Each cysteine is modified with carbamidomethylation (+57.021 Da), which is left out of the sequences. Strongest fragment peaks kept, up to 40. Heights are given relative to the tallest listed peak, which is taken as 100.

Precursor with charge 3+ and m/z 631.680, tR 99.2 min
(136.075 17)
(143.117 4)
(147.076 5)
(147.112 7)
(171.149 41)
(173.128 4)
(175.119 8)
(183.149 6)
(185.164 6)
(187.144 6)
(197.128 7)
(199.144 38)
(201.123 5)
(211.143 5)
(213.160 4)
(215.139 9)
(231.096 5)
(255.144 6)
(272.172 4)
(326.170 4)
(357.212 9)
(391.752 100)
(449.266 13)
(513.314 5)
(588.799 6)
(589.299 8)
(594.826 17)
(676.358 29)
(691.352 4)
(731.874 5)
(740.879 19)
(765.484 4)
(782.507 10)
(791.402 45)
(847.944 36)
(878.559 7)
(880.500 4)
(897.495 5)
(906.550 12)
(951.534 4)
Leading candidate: VVITEYGYADLRGLAPR (confidence 99%)
Chemical formula: C86H137N23O25; Calculated mass: 1892.0156 Da; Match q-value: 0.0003; Observed mass: 1892.018 Da
Identified fragments: 391.752 (y7++) | 791.402 (y14++) | 171.149 (a2+) | 199.144 (b2+) | 847.944 (y15++) | 676.358 (y12++) | 740.879 (y13++) | 136.075 (imm Y) | 594.826 (y11++) | 449.266 (y8++) | 215.139 (int. IT) | 175.119 (y1+) | 197.128 (int. IT-H2O) | 185.164 (int. VI-CO) | 187.144 (int. IT-CO) | 255.144 (y2-NH3+) | 513.314 (y5+) | 731.874 (y13-H2O++) | 231.096 (int. TE) | 951.534 (y9-NH3+) | 880.500 (y8-NH3+) | 272.172 (y2+) | 213.160 (int. VI)

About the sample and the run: Palaeoproteomic analysis of dental calculus from premodern commoners buried in an urban cemetery, used to identify dietary proteins and assess the accessibility of food items. Calculus from each individual was extracted separately, and EDTA and pellet fractions were analysed by LC-MS/MS alongside bone collagen stable isotope analysis. Recorded for this sample: organism: Homo sapiens; material: dental calculus (archaeological). Enzymatic digestion was performed using trypsin. The mass spectrometer used was Q Exactive Plus, with HCD as the fragmentation method.